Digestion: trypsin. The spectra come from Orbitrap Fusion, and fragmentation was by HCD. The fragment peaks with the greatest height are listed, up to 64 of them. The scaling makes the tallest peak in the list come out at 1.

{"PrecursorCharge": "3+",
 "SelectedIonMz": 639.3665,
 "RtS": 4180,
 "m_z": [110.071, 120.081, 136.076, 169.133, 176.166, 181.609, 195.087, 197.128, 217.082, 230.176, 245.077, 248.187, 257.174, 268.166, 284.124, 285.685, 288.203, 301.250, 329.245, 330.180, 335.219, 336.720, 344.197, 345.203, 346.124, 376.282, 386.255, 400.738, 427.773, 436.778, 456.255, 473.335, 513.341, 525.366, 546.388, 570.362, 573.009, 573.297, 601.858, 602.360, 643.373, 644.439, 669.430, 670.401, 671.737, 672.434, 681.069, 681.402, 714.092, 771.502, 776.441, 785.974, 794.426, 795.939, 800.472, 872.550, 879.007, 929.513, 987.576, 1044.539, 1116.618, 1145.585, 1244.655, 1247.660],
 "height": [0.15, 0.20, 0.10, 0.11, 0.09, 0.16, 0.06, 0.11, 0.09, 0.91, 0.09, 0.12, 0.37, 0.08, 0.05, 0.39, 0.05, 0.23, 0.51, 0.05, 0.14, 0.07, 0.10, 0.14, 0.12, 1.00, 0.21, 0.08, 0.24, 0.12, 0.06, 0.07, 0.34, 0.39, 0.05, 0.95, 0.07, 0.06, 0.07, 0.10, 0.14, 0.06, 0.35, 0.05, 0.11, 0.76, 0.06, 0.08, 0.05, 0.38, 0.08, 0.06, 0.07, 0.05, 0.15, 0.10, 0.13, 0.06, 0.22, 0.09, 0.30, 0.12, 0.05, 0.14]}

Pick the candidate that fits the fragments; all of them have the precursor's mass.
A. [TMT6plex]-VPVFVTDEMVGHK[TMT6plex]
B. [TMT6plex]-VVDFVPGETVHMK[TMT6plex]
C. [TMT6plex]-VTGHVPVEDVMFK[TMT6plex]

(A)
b and y ions that find a matching peak: 23 for A, 3 for B and 3 for C.

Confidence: 99%
Peak labels: 376.282 [y1+ +K[TMT6plex]]; 513.341 [y2+ +H]; 257.174 [y2++]; 570.362 [y3+ +G]; 285.685 [y3++]; 669.430 [y4+ +V]; 335.219 [y4++]; 800.472 [y5+ +M]; 400.738 [y5++]; 929.513 [y6+ +E]; 1044.539 [y7+ +D]; 1145.585 [y8+ +T]; 573.297 [y8++]; 1244.655 [y9+ +V]; 794.426 [y12++ +PVF]; 329.245 [b1+ +[TMT6plex]-V]; 525.366 [b3+ +PV]; 672.434 [b4+ +F]; 771.502 [b5+ +V]; 872.550 [b6+ +T]; 987.576 [b7+ +D]; 1116.618 [b8+ +E]; 1247.660 [b9+ +M]; 456.255 [y6-H2O++]; 301.250 [a1+]; 644.439 [a4+]; 169.133 [int PV-CO]; 195.087 [int GH]; 197.128 [int PV]; 217.082 [int TD]; 245.077 [int DE]; 344.197 [int PVF]; 346.124 [int TDE]; 110.071 [immonium H]; 120.081 [immonium F]